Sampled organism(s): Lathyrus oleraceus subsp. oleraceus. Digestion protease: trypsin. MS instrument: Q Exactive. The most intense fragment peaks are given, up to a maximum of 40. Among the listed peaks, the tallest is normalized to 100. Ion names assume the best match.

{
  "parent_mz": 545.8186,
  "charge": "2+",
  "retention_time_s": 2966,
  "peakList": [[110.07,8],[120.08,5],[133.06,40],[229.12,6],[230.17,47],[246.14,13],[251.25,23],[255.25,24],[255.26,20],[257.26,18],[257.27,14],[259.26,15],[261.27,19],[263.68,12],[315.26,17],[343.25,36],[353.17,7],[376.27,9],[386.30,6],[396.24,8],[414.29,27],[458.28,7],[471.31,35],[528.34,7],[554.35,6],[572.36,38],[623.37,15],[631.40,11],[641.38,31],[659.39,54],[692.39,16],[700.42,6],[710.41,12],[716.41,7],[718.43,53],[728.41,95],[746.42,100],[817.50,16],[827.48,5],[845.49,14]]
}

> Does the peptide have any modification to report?
Yes, this peptide has a TMT 6/10/11-plex tag on the N-terminus.

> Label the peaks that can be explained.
{"133.06": "y1", "229.12": "y2-NH3", "230.17": "whole tag", "246.14": "y2", "315.26": "a1", "343.25": "b1", "386.30": "a2", "414.29": "b2", "471.31": "b3", "554.35": "b4-H2O", "572.36": "b4", "631.40": "a5", "641.38": "b5-H2O", "659.39": "b5", "718.43": "a6", "728.41": "b6-H2O", "746.42": "b6", "817.50": "a7", "827.48": "b7-H2O", "845.49": "b7"}

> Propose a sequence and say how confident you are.
(tmt)-LAGTSSVIN (prob. 99%)

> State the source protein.
Legumin A2 (LEGA2, P15838, Pisum sativum), residues 470 to 478 (not unique: other genes encoding it, 5).

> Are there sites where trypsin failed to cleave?
No missed cleavages.

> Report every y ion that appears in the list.
y1 and y2.